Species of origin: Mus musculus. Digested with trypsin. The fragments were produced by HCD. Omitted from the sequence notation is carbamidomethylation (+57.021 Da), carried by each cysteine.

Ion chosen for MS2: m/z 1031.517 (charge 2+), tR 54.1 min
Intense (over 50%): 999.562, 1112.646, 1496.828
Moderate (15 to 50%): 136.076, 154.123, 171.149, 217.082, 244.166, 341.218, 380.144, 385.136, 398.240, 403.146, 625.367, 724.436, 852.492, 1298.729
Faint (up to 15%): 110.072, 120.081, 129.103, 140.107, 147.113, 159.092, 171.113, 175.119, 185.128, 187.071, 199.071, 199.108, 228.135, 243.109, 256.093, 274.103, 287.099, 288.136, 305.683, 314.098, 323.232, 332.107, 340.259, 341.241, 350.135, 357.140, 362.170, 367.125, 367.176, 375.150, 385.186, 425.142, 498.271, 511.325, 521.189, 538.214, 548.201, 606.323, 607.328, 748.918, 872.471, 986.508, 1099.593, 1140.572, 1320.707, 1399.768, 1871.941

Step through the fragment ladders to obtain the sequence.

The precursor ion (m/z 1031.517, charge 2+) has a neutral mass of 2061.019 Da.

y fragments, read from the C-terminus, starting with one water and one proton (19.018):
y1 147.113: +128.095 = K
y2 244.166: +97.053 = P
y3 341.218: +97.052 = P
y4 398.240: +57.022 = G
y5 511.325: +113.085 = L/I
y6 625.367: +114.042 = N
y7 724.436: +99.069 = V
y8 852.492: +128.056 = Q
y9 999.562: +147.070 = F
y10 1112.646: +113.084 = L/I
y11 1298.729: +186.083 = W
y12 1399.768: +101.039 = T
y13 1496.828: +97.060 = P
Mass difference, last y ion to MH+: 565.20 = a gap (residues unknown)

The b-ion series, read from the N-terminus, with a start of 1.007 (one proton):
b(n) 187.071: +186.064 = perhaps W, or A + D, or E + G (order unknown)
b(n) 274.103: +87.032 = S
b(n) 403.146: +129.043 = E

From b 403.146, y 1496.828 and the neutral mass: 163.06 = Y

What the steps support is {186.064}SEYPTWLFQVNLGPPK; they leave the rest open. Mass does not tell L from I, so L stands for either.

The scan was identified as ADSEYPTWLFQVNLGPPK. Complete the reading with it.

Gap 186.064 -> AD (186.064)
The peptide's calculated mass is 2061.021 Da.

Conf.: 99%
Peak identities: Imm-F (120.081), y1-18 (129.103), Imm-Y (136.076), y1 (147.113), Imm-W (159.092), int(LG) (171.113), b2 (187.071), int(SE-18) (199.071), int(PT) (199.108), int(SE) (217.082), int(QV) (228.135), y2 (244.166), b3-18 (256.093), b3 (274.103), int(TW) (288.136), int(DSE-18) (314.098), int(DSE) (332.107), y3 (341.218), int(YPT) (362.170), int(PTW-18) (367.176), a4 (375.150), int(SEY) (380.144), b4-18 (385.136), int(PTW) (385.186), y4 (398.240), b4 (403.146), int(PTWL) (498.271), y5 (511.325), b5-18 (548.201), y6 (625.367), y7 (724.436), y13^2+ (748.918), y8 (852.492), y9 (999.562), y10 (1112.646), y11 (1298.729), y12 (1399.768), y13 (1496.828)